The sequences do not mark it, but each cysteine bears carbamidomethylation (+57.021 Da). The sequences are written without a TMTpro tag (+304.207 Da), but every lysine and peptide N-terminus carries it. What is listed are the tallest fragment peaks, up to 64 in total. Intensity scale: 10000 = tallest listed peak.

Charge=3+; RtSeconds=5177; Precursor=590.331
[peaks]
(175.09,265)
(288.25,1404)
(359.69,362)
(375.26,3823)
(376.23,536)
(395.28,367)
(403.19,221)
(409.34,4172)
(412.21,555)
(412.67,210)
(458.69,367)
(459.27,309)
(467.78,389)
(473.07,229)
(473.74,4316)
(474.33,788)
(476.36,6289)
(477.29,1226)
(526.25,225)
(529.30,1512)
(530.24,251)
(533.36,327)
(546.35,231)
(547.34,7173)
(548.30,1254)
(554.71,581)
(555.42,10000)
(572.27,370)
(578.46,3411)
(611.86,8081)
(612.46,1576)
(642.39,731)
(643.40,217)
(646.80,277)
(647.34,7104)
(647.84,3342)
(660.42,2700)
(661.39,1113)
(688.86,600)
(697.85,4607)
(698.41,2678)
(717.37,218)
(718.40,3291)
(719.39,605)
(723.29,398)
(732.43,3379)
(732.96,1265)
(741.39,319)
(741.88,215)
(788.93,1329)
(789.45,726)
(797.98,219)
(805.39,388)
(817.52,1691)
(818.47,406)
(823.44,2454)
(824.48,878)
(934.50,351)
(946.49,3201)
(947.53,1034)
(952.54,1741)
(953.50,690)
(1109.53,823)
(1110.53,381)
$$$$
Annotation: y1 = 175.09; y2 = 288.25; y3 = 375.26; y4 = 476.36; y5 = 547.34; y6 = 660.42; y7 = 823.44; y7^2 = 412.21; y8 = 952.54; y9^2 = 526.25; b2 = 533.36; b5 = 718.40; b6 = 817.52; b6^2 = 409.34; b7 = 946.49; b7^2 = 473.74; b8 = 1109.53; b9^2 = 611.86; b10^2 = 647.34; b11^2 = 697.85; b12^2 = 741.39; b13^2 = 797.98; y4-NH3 = 459.27; y5-H2O = 529.30; y6-H2O = 642.39; y8-H2O = 934.50; y8-H2O^2 = 467.78; b11-H2O^2 = 688.86; b12-H2O^2 = 732.43; b13-H2O^2 = 788.93; y3 13C = 376.23; y4 13C = 477.29; y5-H2O 13C = 530.24; y5 13C = 548.30; b5 13C = 719.39; b6 13C = 818.47; y7 13C = 824.48; b7 13C = 947.53; y8 13C = 953.50; b8 13C = 1110.53
Sequences that fit:
1) IDAGGVEYLATSLR | 99%
Formula: C72[13C]7H130N18[15N]2O25
Backbone bonds with an ion: 10 of 13
Taxon: Streptomyces formicae
Measured neutral mass: 1767.971 Da
Order taken from the database: I1-D2, A3-G5

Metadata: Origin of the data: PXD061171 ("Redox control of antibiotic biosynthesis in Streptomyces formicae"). Species of origin: Streptomyces formicae. Cleaved with trypsin. Acquisition: CID on Orbitrap Eclipse. The fragment scans are low resolution (about ±0.5 m/z).